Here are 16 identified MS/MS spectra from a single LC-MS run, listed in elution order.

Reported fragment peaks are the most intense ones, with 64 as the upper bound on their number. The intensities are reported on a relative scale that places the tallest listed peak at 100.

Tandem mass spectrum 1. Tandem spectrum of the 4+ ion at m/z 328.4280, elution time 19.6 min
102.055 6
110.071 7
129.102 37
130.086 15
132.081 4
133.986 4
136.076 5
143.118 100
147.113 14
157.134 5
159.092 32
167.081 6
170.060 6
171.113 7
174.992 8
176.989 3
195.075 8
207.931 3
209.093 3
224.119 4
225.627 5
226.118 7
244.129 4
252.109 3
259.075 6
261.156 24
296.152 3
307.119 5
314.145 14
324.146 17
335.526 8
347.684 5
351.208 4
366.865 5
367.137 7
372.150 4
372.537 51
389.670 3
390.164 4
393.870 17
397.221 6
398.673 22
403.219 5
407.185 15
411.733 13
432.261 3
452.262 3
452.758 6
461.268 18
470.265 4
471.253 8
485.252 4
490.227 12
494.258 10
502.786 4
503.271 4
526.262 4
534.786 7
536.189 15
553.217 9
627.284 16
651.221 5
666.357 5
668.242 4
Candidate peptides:
1. IEM[+15.9949]VRAYREK, strong, 90%
PTMs: oxidation on M3
Error: +1.2 ppm
Marked peaks: 129.102 is y1-H2O, 461.268 is y7 2+, 130.086 is y1-NH3, 147.113 is y1, 411.733 is y6 2+, 534.786 is y8 2+, 102.055 is E immonium, 452.758 is y7-NH3 2+, 403.219 is y6-NH3 2+, 666.357 is y5, 136.076 is Y immonium, 502.786 is y8-CH4SO 2+, 432.261 is y3, 452.262 is y7-H2O 2+

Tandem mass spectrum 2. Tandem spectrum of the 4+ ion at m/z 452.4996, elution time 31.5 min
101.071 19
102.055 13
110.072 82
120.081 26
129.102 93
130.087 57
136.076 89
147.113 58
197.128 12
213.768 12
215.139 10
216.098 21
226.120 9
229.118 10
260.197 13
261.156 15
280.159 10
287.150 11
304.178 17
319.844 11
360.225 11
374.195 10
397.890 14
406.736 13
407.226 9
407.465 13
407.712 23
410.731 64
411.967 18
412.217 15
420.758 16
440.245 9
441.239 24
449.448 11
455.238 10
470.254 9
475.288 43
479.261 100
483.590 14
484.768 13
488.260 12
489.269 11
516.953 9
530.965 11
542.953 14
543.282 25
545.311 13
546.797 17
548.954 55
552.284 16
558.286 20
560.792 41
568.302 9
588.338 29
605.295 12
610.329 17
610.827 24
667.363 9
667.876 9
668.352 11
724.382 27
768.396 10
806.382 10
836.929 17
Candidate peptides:
1. HRAARIDHYVVEVNK, very strong, 99%
PTMs: none
Error: +2.4 ppm
Marked peaks: 479.261 is b8 2+, 129.102 is y1-H2O, 136.076 is Y immonium, 110.072 is H immonium, 410.731 is b7 2+, 147.113 is y1, 130.087 is y1-NH3, 560.792 is b9 2+, 588.338 is y5, 724.382 is b12 2+, 610.827 is b10 2+ isotope, 610.329 is b10 2+, 552.284 is b9-NH3 2+, 261.156 is y2, 102.055 is E immonium, 360.225 is y3, 319.844 is b8 3+, 489.269 is y4, 229.118 is internal ID, 374.195 is b9 3+, 440.245 is b11 3+, 470.254 is b8-H2O 2+, 407.226 is b10 3+

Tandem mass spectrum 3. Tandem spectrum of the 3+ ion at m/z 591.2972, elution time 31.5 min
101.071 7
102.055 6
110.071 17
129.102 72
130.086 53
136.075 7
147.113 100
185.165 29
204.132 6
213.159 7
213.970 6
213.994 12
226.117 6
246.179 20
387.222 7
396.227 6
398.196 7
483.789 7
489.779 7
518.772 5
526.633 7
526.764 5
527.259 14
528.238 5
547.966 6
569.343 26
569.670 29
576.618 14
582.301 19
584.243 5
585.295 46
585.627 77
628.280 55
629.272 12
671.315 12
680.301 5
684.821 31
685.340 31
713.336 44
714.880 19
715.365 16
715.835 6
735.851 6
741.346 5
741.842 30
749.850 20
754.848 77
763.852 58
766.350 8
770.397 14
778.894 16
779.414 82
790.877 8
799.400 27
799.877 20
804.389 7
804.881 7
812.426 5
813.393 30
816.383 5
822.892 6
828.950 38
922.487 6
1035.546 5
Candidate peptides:
1. RERHSEMEEAIGTVK, very strong, 99%
PTMs: none
Error: +0.8 ppm
Marked peaks: 147.113 is y1, 585.627 is parent-NH3 3+, 754.848 is b13-H2O 2+, 129.102 is y1-H2O, 763.852 is b13 2+, 628.280 is b10 2+, 130.086 is y1-NH3, 585.295 is parent-H2O 3+, 713.336 is b12 2+, 684.821 is b11 2+, 813.393 is b14 2+, 799.400 is y14-H2O 2+, 246.179 is y2, 799.877 is y14-NH3 2+, 110.071 is H immonium, 387.222 is y4-NH3, 398.196 is b6 2+, 804.881 is b14-NH3 2+, 804.389 is b14-H2O 2+, 102.055 is E immonium, 584.243 is b9-NH3 2+, 528.238 is b8 2+

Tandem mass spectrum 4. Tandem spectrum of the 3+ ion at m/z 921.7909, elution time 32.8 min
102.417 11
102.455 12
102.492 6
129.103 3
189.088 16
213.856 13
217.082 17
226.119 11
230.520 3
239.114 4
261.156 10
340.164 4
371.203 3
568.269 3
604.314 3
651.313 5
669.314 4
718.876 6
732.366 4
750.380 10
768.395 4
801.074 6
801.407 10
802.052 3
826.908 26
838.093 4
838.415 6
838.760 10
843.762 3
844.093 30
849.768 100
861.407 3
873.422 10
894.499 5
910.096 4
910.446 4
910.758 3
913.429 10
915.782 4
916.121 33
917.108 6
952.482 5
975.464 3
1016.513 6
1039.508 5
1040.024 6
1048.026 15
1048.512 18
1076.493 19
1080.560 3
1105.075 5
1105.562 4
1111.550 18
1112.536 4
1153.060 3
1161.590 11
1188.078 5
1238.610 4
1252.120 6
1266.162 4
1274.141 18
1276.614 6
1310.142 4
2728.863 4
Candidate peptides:
1. SEPQNLGGAAGRSRGVDLHEQSQQNK, strong, 90%
PTMs: none
Error: +2.3 ppm
Marked peaks: 849.768 is y24 3+, 916.121 is parent-NH3 3+, 826.908 is b17 2+, 1111.550 is y9, 1274.141 is y24 2+, 217.082 is b2, 189.088 is a2, 1048.026 is y20 2+, 1161.590 is y22 2+, 261.156 is y2, 1016.513 is b20 2+, 651.313 is b6-H2O, 1039.508 is y20-NH3 2+, 1188.078 is b23 2+, 732.366 is y6, 915.782 is parent-H2O 3+, 340.164 is internal PQN, 371.203 is y3-H2O, 861.407 is y7, 129.103 is y1-H2O

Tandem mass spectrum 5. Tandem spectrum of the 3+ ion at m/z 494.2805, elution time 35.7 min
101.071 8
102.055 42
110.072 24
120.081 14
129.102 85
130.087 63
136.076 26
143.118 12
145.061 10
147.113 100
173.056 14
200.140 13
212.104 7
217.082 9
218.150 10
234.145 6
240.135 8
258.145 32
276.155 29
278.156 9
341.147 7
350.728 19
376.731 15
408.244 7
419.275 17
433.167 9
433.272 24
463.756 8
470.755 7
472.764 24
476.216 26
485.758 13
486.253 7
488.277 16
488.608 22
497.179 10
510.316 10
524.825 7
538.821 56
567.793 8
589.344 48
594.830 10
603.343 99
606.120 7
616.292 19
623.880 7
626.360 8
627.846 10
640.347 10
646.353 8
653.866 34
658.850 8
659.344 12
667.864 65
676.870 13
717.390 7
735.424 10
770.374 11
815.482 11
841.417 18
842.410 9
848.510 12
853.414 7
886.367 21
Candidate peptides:
1. RRTLPQLPNEEK, strong, 90%
PTMs: none
Error: +2.6 ppm
Marked peaks: 147.113 is y1, 603.343 is b10 2+, 129.102 is y1-H2O, 667.864 is b11 2+, 130.087 is y1-NH3, 538.821 is b9 2+, 102.055 is E immonium, 653.866 is y11-H2O 2+, 258.145 is y2-H2O, 276.155 is y2, 433.272 is b7 2+, 488.608 is parent-NH3 3+, 616.292 is y5, 488.277 is parent-H2O 3+, 376.731 is b6 2+, 659.344 is b11-NH3 2+, 848.510 is b7-NH3, 735.424 is b6-NH3, 510.316 is b4-NH3, 594.830 is b10-NH3 2+, 101.071 is Q immonium, 212.104 is internal PN, 341.147 is internal PNE

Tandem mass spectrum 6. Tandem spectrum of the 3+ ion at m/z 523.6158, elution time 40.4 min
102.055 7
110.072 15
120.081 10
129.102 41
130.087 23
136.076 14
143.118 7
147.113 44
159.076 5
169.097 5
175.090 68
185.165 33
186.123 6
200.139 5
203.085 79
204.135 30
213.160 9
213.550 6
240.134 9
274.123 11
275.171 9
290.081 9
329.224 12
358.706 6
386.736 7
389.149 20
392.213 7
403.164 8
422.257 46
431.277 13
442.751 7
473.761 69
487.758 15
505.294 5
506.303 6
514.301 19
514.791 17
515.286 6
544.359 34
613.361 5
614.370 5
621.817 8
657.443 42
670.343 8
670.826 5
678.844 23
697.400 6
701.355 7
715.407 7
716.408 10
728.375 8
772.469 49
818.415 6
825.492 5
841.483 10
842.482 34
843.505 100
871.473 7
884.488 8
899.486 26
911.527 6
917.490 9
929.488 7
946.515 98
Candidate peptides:
1. IVNSDEHAVVISSAK, strong, 90%
PTMs: none
Error: +3.2 ppm
Marked peaks: 147.113 is y1, 129.102 is y1-H2O, 185.165 is a2, 130.087 is y1-NH3, 678.844 is y13 2+, 110.072 is H immonium, 213.160 is b2, 728.375 is y14 2+, 621.817 is y12 2+, 392.213 is y4, 102.055 is E immonium, 911.527 is y9, 505.294 is y5, 200.139 is y2-H2O
Looks chimeric with: VCADLIRGAK (2+), giving 203.085 is b2, 274.123 is b3, 275.171 is y3, 389.149 is b4, 544.359 is y5, 657.443 is y6, 772.469 is y7, 843.505 is y8, 946.515 is y9

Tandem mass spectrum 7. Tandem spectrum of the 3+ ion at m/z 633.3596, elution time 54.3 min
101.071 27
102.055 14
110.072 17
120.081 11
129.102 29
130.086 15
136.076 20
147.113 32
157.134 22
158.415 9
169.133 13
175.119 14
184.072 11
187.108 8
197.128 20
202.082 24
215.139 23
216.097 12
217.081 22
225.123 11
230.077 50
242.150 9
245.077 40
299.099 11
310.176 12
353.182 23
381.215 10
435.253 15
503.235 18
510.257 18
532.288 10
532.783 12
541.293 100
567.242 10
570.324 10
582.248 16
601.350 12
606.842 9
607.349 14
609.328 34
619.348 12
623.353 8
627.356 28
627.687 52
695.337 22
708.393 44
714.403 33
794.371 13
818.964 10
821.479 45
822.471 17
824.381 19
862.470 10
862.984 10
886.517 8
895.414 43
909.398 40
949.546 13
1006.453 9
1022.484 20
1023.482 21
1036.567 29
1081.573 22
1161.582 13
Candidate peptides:
1. NSLRPEGLGASRTILASR, strong, 90%
PTMs: none
Error: +4.0 ppm
Marked peaks: 627.687 is parent-NH3 3+, 714.403 is y14 2+, 627.356 is parent-H2O 3+, 202.082 is b2, 175.119 is y1, 102.055 is E immonium, 532.783 is b11-H2O 2+, 601.350 is y12 2+, 184.072 is b2-H2O, 818.964 is b16 2+, 862.470 is b17 2+, 886.517 is y8-NH3

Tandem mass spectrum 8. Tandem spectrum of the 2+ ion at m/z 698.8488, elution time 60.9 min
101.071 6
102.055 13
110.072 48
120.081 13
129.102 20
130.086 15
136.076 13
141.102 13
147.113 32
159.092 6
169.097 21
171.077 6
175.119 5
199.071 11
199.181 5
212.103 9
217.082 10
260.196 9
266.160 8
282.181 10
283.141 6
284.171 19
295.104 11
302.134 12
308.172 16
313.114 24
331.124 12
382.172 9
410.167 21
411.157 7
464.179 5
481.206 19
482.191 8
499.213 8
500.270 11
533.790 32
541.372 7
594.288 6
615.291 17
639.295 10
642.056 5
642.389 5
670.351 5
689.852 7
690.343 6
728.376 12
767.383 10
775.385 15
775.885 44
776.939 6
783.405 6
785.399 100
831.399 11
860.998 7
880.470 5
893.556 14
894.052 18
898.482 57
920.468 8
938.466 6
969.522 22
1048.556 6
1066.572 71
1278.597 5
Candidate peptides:
1. ESNPALGIDCLHK, very strong, 99%
PTMs: none
Error: +1.0 ppm
Marked peaks: 785.399 is y7, 1066.572 is y10, 898.482 is y8, 110.072 is H immonium, 533.790 is y10 2+, 147.113 is y1, 313.114 is b3-H2O, 969.522 is y9, 169.097 is internal PA, 410.167 is b4-H2O, 129.102 is y1-H2O, 284.171 is y2, 481.206 is b5-H2O, 615.291 is y5, 130.086 is y1-NH3, 141.102 is internal PA-CO, 102.055 is a1, 331.124 is b3, 728.376 is y6, 199.071 is b2-H2O, 500.270 is y4, 282.181 is internal PAL, 767.383 is y7-H2O, 217.082 is b2, 212.103 is internal NP, 499.213 is b5, 266.160 is y2-H2O, 482.191 is b5-NH3, 283.141 is internal NPA, 1048.556 is y10-H2O, 594.288 is b6-H2O, 880.470 is y8-H2O

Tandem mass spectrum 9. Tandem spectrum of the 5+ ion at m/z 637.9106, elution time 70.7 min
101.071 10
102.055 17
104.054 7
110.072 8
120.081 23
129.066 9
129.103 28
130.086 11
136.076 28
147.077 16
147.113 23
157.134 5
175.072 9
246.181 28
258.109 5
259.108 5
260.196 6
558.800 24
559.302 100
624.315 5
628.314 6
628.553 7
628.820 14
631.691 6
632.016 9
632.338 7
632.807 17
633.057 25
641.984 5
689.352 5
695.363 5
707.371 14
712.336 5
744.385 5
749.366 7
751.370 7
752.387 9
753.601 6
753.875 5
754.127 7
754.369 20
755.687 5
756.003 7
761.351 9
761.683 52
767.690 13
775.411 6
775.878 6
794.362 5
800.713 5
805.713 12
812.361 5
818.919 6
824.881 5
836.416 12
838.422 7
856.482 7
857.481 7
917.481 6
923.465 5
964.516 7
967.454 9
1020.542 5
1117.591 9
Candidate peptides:
1. SSEAAHGATLPTRGPELSAQEQMEGMLCRK, strong, 90%
PTMs: none
Error: +3.2 ppm
Marked peaks: 129.103 is y1-H2O, 147.113 is y1, 754.369 is y20 3+, 102.055 is E immonium, 147.077 is a2, 707.371 is y6, 836.416 is y7, 130.086 is y1-NH3, 101.071 is Q immonium, 175.072 is b2, 967.454 is y8, 110.072 is H immonium, 104.054 is M immonium, 838.422 is b17 2+, 812.361 is b9, 712.336 is y12 2+

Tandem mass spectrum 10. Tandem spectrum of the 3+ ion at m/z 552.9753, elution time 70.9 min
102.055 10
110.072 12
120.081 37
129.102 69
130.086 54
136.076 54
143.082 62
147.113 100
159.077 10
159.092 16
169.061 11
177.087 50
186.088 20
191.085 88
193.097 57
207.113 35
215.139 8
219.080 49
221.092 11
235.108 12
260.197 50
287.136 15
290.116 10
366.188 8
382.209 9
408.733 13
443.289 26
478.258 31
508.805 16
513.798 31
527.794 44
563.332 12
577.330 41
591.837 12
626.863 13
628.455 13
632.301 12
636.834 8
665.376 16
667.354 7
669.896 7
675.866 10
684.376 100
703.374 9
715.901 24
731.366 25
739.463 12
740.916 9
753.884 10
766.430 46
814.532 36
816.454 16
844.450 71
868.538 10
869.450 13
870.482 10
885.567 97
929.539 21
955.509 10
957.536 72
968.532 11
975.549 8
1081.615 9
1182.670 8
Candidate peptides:
1. GQTLVYRHVVVDLSA, very strong, 99%
PTMs: none
Error: +2.8 ppm
Marked peaks: 684.376 is b12 2+, 136.076 is Y immonium, 177.087 is y2, 527.794 is b9 2+, 577.330 is b10 2+, 478.258 is b8 2+, 186.088 is b2, 287.136 is b3, 626.863 is b11 2+, 110.072 is H immonium, 169.061 is b2-NH3, 955.509 is b8, 675.866 is b12-NH3 2+, 159.077 is y2-H2O, 382.209 is b4-H2O, 740.916 is b13 2+
Looks chimeric with: SMAWRVLLK (2+), giving 147.113 is y1, 219.080 is b2, 260.197 is y2, 290.116 is b3, 628.455 is y5, 632.301 is b5, 731.366 is b6, 814.532 is y6, 844.450 is b7, 885.567 is y7, 957.536 is b8

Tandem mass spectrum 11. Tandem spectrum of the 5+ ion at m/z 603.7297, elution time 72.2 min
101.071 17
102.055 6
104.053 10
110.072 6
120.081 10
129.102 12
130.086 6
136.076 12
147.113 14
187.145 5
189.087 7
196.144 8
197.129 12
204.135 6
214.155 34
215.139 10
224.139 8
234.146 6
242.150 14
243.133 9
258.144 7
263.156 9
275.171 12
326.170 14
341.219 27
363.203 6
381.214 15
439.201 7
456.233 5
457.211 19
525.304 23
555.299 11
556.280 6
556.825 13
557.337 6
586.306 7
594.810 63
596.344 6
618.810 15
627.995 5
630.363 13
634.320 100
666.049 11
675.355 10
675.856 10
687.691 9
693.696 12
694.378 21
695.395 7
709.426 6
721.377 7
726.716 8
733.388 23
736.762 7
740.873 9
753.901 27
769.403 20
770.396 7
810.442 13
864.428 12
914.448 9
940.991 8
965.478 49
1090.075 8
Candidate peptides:
1. RPTPLEIGYSSSHLRADPTVQLAPSPPK, strong, 90%
PTMs: none
Error: +4.5 ppm
Marked peaks: 341.219 is y3, 525.304 is y5, 769.403 is b21 3+, 101.071 is Q immonium, 147.113 is y1, 136.076 is Y immonium, 693.696 is b19 3+, 129.102 is y1-H2O, 263.156 is y5 2+, 940.991 is b17 2+, 726.716 is b20 3+, 130.086 is y1-NH3, 102.055 is E immonium, 110.072 is H immonium, 709.426 is y7, 596.344 is y6

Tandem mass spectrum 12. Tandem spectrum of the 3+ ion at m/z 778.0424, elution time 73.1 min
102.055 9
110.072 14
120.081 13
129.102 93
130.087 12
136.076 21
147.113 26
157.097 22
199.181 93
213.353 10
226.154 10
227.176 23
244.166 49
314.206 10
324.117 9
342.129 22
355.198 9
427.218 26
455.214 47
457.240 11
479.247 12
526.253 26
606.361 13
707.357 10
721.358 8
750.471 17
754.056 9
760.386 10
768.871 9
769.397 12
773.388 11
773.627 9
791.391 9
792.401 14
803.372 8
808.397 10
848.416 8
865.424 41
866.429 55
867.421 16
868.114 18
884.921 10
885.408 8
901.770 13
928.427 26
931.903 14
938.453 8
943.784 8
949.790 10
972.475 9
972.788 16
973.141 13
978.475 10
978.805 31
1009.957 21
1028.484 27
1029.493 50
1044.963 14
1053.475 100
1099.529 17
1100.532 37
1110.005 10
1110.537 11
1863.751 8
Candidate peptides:
1. LISYSYMERGGHFAAFEEPK, very strong, 99%
PTMs: none
Error: +2.6 ppm
Marked peaks: 1053.475 is y18 2+, 129.102 is y1-H2O, 199.181 is a2, 244.166 is y2, 928.427 is y16 2+, 147.113 is y1, 227.176 is b2, 136.076 is Y immonium, 1009.957 is y17 2+, 1044.963 is b18 2+, 110.072 is H immonium, 120.081 is F immonium, 130.087 is y1-NH3, 773.388 is y7-H2O, 884.921 is y15 2+, 314.206 is b3, 226.154 is y2-H2O, 1110.005 is y19 2+, 791.391 is y7, 102.055 is E immonium, 355.198 is y3-H2O, 938.453 is y8, 803.372 is y14 2+

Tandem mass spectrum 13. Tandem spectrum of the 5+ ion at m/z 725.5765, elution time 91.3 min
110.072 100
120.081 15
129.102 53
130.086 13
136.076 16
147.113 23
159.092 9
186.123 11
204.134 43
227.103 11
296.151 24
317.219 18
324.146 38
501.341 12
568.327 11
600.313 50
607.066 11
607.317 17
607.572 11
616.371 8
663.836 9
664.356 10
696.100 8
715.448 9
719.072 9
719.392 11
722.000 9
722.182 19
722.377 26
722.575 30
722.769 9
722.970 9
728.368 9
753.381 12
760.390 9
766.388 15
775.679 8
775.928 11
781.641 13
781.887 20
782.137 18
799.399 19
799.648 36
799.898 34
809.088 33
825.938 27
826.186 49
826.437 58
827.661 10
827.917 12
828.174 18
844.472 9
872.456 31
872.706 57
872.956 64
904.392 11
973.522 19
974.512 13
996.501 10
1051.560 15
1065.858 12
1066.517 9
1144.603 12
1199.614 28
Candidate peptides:
1. HWSDMLANPRRPIAQWHSLKPEEEVDALLGK, strong, 90%
PTMs: none
Error: -0.2 ppm
Marked peaks: 110.072 is H immonium, 129.102 is y1-H2O, 600.313 is y11 2+, 204.134 is y2, 324.146 is b2, 809.088 is b20 3+, 1199.614 is y11, 296.151 is a2, 147.113 is y1, 973.522 is y9, 317.219 is y3, 766.388 is b19 3+, 130.086 is y1-NH3, 501.341 is y5, 186.123 is y2-H2O, 664.356 is y12 2+, 159.092 is W immonium, 844.472 is y8, 616.371 is y6

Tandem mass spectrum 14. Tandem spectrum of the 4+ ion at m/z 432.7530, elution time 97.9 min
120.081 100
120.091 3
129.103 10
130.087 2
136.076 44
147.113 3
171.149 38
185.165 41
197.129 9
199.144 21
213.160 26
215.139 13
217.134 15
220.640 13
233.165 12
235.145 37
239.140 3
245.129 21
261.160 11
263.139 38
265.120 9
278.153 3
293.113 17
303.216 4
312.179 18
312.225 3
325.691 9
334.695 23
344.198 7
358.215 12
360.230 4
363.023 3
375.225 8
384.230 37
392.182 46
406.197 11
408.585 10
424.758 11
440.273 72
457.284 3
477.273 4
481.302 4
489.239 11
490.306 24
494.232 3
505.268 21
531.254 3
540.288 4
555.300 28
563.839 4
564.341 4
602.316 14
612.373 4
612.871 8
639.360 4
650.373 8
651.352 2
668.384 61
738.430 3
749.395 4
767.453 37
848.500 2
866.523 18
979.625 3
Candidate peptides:
1. VYELPFIVVLDHRK, very strong, 99%
PTMs: none
Error: +3.4 ppm
Marked peaks: 120.081 is F immonium, 440.273 is y3, 668.384 is y5, 392.182 is b3, 136.076 is Y immonium, 185.165 is internal IV-CO, 263.139 is b2, 171.149 is internal VV-CO, 235.145 is a2, 384.230 is y6 2+, 767.453 is y6, 555.300 is y4, 213.160 is internal IV, 490.306 is y8 2+, 334.695 is y5 2+, 245.129 is b2-H2O, 199.144 is internal VV, 505.268 is b4, 866.523 is y7, 293.113 is internal YE, 602.316 is b5, 220.640 is y3 2+, 358.215 is internal LPF, 233.165 is internal FI-CO, 261.160 is internal FI, 406.197 is internal YEL, 424.758 is y7-H2O 2+, 129.103 is y1-H2O, 408.585 is y10 3+, 325.691 is y5-H2O 2+, 265.120 is internal YE-CO, 375.225 is y6-H2O 2+, 650.373 is y5-H2O, 564.341 is y9 2+ isotope, 481.302 is y8-H2O 2+, 563.839 is y9 2+, 477.273 is a4, 303.216 is y2, 360.230 is internal FIV, 457.284 is internal PFIV, 147.113 is y1, 278.153 is y4 2+, 651.352 is y5-NH3, 130.087 is y1-NH3

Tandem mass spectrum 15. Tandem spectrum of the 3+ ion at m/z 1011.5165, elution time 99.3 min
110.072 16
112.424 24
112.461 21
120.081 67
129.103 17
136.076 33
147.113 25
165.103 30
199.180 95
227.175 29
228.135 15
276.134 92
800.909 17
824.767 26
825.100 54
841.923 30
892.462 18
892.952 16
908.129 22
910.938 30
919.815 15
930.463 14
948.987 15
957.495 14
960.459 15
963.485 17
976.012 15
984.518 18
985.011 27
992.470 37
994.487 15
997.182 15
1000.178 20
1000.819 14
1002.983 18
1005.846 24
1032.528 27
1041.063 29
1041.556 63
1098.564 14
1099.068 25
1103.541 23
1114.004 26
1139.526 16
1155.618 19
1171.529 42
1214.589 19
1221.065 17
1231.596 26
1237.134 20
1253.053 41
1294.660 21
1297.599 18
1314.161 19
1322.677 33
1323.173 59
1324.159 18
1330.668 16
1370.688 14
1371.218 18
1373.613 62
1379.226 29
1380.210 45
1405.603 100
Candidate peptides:
1. FQIGDYLDIAITPPNRAPPSSGRMRPY, strong, 90%
PTMs: none
Error: -2.0 ppm
Marked peaks: 276.134 is b2, 120.081 is F immonium, 1041.556 is y19 2+ isotope, 1323.173 is y24 2+ isotope, 1322.677 is y24 2+, 136.076 is Y immonium, 841.923 is y15 2+, 1041.063 is y19 2+, 1379.226 is y25 2+, 985.011 is y18 2+ isotope, 1032.528 is y19-NH3 2+, 1099.068 is y20 2+ isotope, 1005.846 is parent-NH3 3+, 1314.161 is y24-NH3 2+, 984.518 is y18 2+, 892.462 is y16 2+, 976.012 is y18-NH3 2+, 948.987 is y17 2+, 919.815 is y25 3+, 1098.564 is y20 2+, 1370.688 is y25-NH3 2+

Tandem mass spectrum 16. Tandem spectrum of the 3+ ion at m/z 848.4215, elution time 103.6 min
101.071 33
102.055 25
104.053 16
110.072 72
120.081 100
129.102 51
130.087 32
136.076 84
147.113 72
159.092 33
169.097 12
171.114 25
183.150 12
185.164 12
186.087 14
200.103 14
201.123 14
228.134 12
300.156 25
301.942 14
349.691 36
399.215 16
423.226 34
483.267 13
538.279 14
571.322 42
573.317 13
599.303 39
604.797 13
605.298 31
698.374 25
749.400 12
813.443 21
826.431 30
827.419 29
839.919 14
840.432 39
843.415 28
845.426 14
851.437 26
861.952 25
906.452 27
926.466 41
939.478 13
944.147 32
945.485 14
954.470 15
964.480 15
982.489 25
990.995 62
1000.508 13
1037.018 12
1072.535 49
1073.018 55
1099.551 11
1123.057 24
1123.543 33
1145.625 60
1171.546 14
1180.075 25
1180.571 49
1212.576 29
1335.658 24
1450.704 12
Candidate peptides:
1. YRAAHVFFTDSCPDALFNELVK, strong, 90%
PTMs: none
Error: +4.4 ppm
Marked peaks: 120.081 is F immonium, 136.076 is Y immonium, 110.072 is H immonium, 147.113 is y1, 1145.625 is y10, 129.102 is y1-H2O, 599.303 is b5, 349.691 is b6 2+, 423.226 is b7 2+, 130.087 is y1-NH3, 698.374 is b6, 300.156 is b5 2+, 102.055 is E immonium, 1335.658 is y12, 538.279 is b9-H2O 2+, 604.797 is b10 2+, 573.317 is y10 2+, 1450.704 is y13

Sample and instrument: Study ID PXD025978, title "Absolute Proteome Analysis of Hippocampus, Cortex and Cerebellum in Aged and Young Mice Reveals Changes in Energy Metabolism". The sample originates from Mus musculus. Experimental condition: strain: C57BL/10J; extract: SDS lysate, MED FASP LysC and trypsin digest. Protein digestion was performed with trypsin. Instrument and fragmentation method: Q Exactive HF, HCD.